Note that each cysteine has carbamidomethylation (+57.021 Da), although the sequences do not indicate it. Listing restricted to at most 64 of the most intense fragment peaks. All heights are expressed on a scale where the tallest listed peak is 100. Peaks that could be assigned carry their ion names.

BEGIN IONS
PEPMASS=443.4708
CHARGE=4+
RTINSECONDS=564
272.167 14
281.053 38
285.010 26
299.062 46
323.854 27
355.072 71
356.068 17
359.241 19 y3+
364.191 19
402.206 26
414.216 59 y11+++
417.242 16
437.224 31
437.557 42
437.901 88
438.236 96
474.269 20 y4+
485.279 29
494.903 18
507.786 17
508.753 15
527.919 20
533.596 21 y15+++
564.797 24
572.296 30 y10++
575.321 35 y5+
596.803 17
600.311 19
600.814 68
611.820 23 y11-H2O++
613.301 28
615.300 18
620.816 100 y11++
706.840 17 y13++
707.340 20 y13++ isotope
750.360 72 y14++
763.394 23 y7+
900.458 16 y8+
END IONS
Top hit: TAVSGDPKDHSTTDLAR
Reliability: 99%
Formula: C72H119N23O29
Precursor error: -0.2 ppm
Cleavages seen: 10 of 16
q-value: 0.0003
Species: Myxococcus xanthus

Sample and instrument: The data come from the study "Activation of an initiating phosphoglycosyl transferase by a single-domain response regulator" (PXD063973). Derived from Myxococcus xanthus DK 1622. The sample: strain: DK1622 background; material: cells. The peptides result from digestion with trypsin. The mass spectrometer used was Orbitrap Exploris 480, with HCD as the fragmentation method.